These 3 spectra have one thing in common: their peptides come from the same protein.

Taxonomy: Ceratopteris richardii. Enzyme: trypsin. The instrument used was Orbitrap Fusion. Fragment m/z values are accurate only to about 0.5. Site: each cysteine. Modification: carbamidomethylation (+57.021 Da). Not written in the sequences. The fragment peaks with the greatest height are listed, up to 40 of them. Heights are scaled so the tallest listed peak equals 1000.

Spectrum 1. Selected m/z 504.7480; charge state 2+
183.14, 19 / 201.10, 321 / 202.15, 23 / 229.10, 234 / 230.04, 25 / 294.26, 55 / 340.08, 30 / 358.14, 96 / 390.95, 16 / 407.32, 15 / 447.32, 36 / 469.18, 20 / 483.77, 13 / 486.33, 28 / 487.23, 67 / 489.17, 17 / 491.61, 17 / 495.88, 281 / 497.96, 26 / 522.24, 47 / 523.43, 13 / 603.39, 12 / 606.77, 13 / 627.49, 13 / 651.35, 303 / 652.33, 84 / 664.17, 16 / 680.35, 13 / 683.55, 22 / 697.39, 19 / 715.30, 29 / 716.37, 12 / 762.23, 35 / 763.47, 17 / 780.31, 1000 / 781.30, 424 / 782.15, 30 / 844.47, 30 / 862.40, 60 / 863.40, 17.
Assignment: DLEEDLFK, firm
Fragment annotation:
183.14, 19 ? / 201.10, 321 a2 / 202.15, 23 ? / 229.10, 234 b2 / 230.04, 25 ? / 294.26, 55 y2 / 340.08, 30 b3-H2O / 358.14, 96 b3 / 390.95, 16 ? / 407.32, 15 ? / 447.32, 36 y7^2 / 469.18, 20 ? / 483.77, 13 ? / 486.33, 28 ? / 487.23, 67 b4 / 489.17, 17 ? / 491.61, 17 ? / 495.88, 281 parent-H2O^2 / 497.96, 26 ? / 522.24, 47 y4 / 523.43, 13 y4 iso1 / 603.39, 12 ? / 606.77, 13 ? / 627.49, 13 ? / 651.35, 303 y5 / 652.33, 84 y5 iso1 / 664.17, 16 ? / 680.35, 13 ? / 683.55, 22 ? / 697.39, 19 ? / 715.30, 29 b6 / 716.37, 12 b6 iso1 / 762.23, 35 y6-H2O / 763.47, 17 ? / 780.31, 1000 y6 / 781.30, 424 y6 iso1 / 782.15, 30 ? / 844.47, 30 b7-H2O / 862.40, 60 b7 / 863.40, 17 b7 iso1.

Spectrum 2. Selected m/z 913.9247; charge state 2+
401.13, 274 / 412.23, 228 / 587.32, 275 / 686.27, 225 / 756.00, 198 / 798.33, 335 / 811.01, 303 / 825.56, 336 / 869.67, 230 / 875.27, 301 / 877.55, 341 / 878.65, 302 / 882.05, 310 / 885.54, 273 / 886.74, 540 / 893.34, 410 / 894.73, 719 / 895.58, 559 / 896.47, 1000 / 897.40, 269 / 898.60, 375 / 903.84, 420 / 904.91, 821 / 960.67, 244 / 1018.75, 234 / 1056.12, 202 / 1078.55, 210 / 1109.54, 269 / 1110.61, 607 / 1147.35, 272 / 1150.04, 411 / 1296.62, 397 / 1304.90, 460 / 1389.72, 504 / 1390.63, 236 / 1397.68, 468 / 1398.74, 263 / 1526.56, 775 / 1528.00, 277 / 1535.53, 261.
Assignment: HYETGETLSEEIYQK, firm
Fragment annotation:
401.13, 274 ? / 412.23, 228 b3-H2O / 587.32, 275 ? / 686.27, 225 ? / 756.00, 198 ? / 798.33, 335 ? / 811.01, 303 ? / 825.56, 336 ? / 869.67, 230 ? / 875.27, 301 ? / 877.55, 341 ? / 878.65, 302 ? / 882.05, 310 ? / 885.54, 273 ? / 886.74, 540 ? / 893.34, 410 ? / 894.73, 719 ? / 895.58, 559 ? / 896.47, 1000 y7 / 897.40, 269 y7 iso1 / 898.60, 375 ? / 903.84, 420 ? / 904.91, 821 parent-H2O^2 / 960.67, 244 ? / 1018.75, 234 ? / 1056.12, 202 ? / 1078.55, 210 ? / 1109.54, 269 ? / 1110.61, 607 y9 / 1147.35, 272 ? / 1150.04, 411 ? / 1296.62, 397 y11 / 1304.90, 460 ? / 1389.72, 504 b12 / 1390.63, 236 b12 iso1 / 1397.68, 468 y12 / 1398.74, 263 y12 iso1 / 1526.56, 775 y13 / 1528.00, 277 ? / 1535.53, 261 ?.

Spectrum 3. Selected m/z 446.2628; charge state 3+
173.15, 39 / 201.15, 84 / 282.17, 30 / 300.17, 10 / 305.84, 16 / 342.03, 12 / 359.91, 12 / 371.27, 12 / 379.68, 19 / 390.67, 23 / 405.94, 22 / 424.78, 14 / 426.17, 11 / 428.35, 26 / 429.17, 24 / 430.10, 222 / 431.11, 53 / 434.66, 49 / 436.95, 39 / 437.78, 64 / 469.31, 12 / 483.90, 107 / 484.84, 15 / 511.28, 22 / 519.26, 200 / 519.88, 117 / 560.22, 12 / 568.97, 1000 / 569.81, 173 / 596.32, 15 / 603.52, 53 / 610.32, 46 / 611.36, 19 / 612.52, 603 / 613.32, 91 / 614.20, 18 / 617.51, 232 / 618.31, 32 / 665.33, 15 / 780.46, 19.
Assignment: LSVAWGIVNHLK, firm
Fragment annotation:
173.15, 39 a2 / 201.15, 84 b2 / 282.17, 30 b3-H2O / 300.17, 10 ? / 305.84, 16 ? / 342.03, 12 ? / 359.91, 12 ? / 371.27, 12 ? / 379.68, 19 ? / 390.67, 23 y7^2 / 405.94, 22 ? / 424.78, 14 ? / 426.17, 11 ? / 428.35, 26 ? / 429.17, 24 ? / 430.10, 222 ? / 431.11, 53 ? / 434.66, 49 ? / 436.95, 39 ? / 437.78, 64 ? / 469.31, 12 ? / 483.90, 107 y8^2 / 484.84, 15 ? / 511.28, 22 y4 / 519.26, 200 y9^2 / 519.88, 117 ? / 560.22, 12 ? / 568.97, 1000 y10^2 / 569.81, 173 ? / 596.32, 15 ? / 603.52, 53 y11-H2O^2 / 610.32, 46 y5 / 611.36, 19 y5 iso1 / 612.52, 603 y11^2 / 613.32, 91 ? / 614.20, 18 ? / 617.51, 232 ? / 618.31, 32 ? / 665.33, 15 ? / 780.46, 19 ?.

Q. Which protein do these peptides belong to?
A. oligopeptidase A (KP509_12G069900, A0A8T2TK49).

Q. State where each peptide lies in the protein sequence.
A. DLEEDLFK (148-155), LSVAWGIVNHLK (178-189), HYETGETLSEEIYQK (644-658).

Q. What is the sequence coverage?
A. 35 of 810 residues; coverage 4%.